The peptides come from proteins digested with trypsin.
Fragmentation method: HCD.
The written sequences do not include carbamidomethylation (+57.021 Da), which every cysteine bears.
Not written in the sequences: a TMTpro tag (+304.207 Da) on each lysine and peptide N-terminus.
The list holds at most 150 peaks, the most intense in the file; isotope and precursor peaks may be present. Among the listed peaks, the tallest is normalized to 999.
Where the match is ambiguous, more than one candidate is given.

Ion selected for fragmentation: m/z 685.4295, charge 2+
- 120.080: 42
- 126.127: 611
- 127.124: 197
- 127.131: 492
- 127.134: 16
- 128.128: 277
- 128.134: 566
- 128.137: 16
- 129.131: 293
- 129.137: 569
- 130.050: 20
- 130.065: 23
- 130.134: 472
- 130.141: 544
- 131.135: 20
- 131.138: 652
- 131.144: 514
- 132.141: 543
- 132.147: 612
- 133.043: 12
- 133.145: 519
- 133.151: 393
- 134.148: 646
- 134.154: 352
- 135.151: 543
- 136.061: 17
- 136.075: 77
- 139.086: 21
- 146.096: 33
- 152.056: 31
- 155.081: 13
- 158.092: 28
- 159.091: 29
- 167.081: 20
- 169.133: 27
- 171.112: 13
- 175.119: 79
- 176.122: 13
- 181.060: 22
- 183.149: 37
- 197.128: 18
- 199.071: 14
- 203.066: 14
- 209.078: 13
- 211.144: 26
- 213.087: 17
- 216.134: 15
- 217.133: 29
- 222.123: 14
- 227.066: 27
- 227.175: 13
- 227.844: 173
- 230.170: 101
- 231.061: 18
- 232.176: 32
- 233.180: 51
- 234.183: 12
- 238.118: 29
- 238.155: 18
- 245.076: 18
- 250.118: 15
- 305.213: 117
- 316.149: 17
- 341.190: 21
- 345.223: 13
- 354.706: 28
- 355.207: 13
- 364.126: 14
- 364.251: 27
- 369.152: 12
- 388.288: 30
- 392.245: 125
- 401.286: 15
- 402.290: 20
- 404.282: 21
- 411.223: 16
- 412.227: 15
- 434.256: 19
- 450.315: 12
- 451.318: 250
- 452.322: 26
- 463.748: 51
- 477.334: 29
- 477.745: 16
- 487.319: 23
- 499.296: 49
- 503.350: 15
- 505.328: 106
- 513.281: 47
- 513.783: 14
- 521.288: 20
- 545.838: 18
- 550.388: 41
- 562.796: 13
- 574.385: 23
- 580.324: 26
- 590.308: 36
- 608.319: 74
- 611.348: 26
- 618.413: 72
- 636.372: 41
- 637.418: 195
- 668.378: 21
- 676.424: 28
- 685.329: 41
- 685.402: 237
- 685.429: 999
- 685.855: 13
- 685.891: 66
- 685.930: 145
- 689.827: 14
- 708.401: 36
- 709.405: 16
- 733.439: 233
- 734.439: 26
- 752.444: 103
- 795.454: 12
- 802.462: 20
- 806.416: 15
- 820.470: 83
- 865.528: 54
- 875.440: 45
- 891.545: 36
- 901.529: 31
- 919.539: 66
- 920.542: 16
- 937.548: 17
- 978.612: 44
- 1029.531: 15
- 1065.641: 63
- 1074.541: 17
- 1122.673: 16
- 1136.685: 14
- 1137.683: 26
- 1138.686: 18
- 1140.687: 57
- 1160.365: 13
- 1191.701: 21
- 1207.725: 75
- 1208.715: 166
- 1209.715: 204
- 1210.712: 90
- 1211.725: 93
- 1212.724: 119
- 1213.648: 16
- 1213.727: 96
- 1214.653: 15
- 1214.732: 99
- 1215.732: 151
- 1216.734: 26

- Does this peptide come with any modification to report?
  No, nothing to report.

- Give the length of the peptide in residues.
  Residue count: 7.

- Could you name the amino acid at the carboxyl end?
  Lysine, symbol K.

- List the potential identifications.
    SLLDSVK (almost certain)

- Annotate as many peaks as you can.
  685.429 p++, 131.138 tag reporter, 134.148 tag reporter, 132.147 tag reporter, 126.127 tag reporter, 129.137 tag reporter, 128.134 tag reporter, 130.141 tag reporter, 132.141 tag reporter, 135.151 tag reporter, 133.145 tag reporter, 131.144 tag reporter, 127.131 tag reporter, 130.134 tag reporter, 133.151 tag reporter, 134.154 tag reporter, 129.131 tag reporter, 128.128 tag reporter, 451.318 y(1)+, 733.439 b(4)+, 127.124 tag reporter, 637.418 y(3)+, 685.930 p++ isotope, 392.245 b(1)+, 305.213 whole tag, 505.328 b(2)+, 752.444 y(4)+, 820.470 b(5)+, 618.413 b(3)+, 919.539 b(6)+, 865.528 y(5)+, 978.612 y(6)+, 550.388 y(2)+, 891.545 a(6)+, 901.529 b(6)-H2O+, 477.334 a(2)+, 676.424 p-H2O++, 364.251 a(1)+, 734.439 y(4)-H2O+, 452.322 y(1)+ isotope, 487.319 b(2)-H2O+, 802.462 b(5)-H2O+, 131.135 tag reporter, 316.149 internal-LDS, 127.134 tag reporter, 920.542 b(6)+ isotope, 128.137 tag reporter

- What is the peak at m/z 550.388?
  The annotation at m/z 550.388 is y(2)+, which stands for the last 2 residues (VK), charge 1+.

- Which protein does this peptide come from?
  Focal adhesion kinase 1 (PTK2, Q05397), residues 210 to 216.

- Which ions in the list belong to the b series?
  b1, b2, b3, b4, b5 and b6.